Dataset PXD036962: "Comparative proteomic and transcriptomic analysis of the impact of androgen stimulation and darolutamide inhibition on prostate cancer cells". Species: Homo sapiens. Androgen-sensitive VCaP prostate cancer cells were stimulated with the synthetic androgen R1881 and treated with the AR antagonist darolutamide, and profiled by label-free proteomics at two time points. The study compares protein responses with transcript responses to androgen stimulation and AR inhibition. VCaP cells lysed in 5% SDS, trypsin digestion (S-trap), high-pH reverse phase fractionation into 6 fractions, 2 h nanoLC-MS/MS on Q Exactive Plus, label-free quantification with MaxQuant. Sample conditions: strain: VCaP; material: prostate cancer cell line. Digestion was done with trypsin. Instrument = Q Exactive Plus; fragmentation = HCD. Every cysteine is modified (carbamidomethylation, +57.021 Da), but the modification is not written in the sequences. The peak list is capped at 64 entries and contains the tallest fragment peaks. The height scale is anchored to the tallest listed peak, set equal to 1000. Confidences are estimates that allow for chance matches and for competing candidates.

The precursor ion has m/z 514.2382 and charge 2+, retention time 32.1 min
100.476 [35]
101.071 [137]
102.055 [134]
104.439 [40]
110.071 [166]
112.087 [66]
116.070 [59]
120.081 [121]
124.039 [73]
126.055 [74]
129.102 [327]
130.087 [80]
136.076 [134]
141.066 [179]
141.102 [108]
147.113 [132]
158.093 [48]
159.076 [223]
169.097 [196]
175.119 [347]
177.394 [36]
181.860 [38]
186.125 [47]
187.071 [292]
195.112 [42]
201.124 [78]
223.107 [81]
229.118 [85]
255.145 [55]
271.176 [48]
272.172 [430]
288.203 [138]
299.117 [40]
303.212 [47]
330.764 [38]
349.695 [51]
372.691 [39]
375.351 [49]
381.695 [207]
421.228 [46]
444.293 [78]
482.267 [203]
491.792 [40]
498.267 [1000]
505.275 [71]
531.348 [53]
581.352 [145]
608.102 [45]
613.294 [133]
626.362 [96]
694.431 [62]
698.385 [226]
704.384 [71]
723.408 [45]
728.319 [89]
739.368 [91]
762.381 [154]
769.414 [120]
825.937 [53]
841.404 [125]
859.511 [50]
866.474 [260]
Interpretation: GELDDPEPR (confidence 99%)
Mods: none
Elemental formula: C42H66N12O18
Theoretical neutral mass: 1026.4618 Da
Precursor error: +0.0 ppm
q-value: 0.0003
Source protein: Eukaryotic elongation factor 2 kinase (EEF2K, O00418)
Position in protein: 449-457
Precursor neutral mass: 1026.462 Da
Residues whose order the peaks leave open: G1-E2, P6-E7
Annotation:
m/z 102.055: immonium E
m/z 112.087: immonium R-NH3
m/z 158.093: y1-NH3
m/z 159.076: a2
m/z 175.119: y1
m/z 187.071: b2
m/z 255.145: y2-NH3
m/z 272.172: y2
m/z 498.267: y4
m/z 613.294: y5
m/z 728.319: y6
m/z 841.404: y7